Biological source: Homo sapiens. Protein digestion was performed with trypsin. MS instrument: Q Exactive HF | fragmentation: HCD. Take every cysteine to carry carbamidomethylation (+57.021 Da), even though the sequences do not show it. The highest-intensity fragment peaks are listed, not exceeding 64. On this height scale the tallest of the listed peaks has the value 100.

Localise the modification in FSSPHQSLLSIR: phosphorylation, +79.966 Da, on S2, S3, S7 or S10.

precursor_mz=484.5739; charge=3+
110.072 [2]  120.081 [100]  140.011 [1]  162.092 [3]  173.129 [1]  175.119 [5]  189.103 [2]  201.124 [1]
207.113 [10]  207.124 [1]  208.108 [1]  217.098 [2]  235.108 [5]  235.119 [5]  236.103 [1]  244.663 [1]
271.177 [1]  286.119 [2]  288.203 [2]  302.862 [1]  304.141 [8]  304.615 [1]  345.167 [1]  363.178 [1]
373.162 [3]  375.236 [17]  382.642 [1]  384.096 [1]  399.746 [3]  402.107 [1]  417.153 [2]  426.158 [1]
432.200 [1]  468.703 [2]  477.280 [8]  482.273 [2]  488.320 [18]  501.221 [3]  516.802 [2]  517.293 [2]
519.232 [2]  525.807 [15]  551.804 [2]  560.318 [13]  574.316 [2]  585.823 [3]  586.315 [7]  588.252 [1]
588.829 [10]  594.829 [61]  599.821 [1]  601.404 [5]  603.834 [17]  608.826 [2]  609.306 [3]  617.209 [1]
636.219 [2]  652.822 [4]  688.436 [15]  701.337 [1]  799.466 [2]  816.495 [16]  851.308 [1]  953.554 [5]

The assignment to S3 agrees with b2 at 235.108 and y10²⁺ at 609.306, while the assignment to S2 does not. For y9²⁺ at 525.807, y6 at 688.436 and y7 at 816.495, S3 gives a match and placement on S7 gives none. The fragment evidence, y3 at 375.236, y4 at 488.320 and y7 at 816.495, agrees with S3 but not with S10. The modification resides on S3; written in full, FSS(+79.97)PHQSLLSIR.

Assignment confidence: very strong
Assignments: 175.12 (y1); 288.20 (y2); 375.24 (y3); 488.32 (y4); 244.66 (y4²⁺); 601.40 (y5); 688.44 (y6); 816.50 (y7); 953.55 (y8); 477.28 (y8²⁺); 525.81 (y9²⁺); 609.31 (y10²⁺); 652.82 (y11²⁺); 235.11 (b2); 402.11 (b3); 636.22 (b5); 382.64 (b6²⁺); 851.31 (b7); 426.16 (b7²⁺); 271.18 (y2-NH3); 799.47 (y7-NH3); 399.75 (y7-H2O²⁺); 516.80 (y9-H2O²⁺); 517.29 (y9-NH3²⁺); 560.32 (y10-H3PO4²⁺); 603.83 (y11-H3PO4²⁺); 217.10 (b2-H2O); 384.10 (b3-H2O); 417.15 (b7-H2O²⁺); 207.11 (a2); 173.13 (internal SL-CO); 201.12 (internal SL); 207.12 (internal PH-CO); 235.12 (internal PH); 363.18 (internal PHQ); 110.07 (immonium H); 120.08 (immonium F)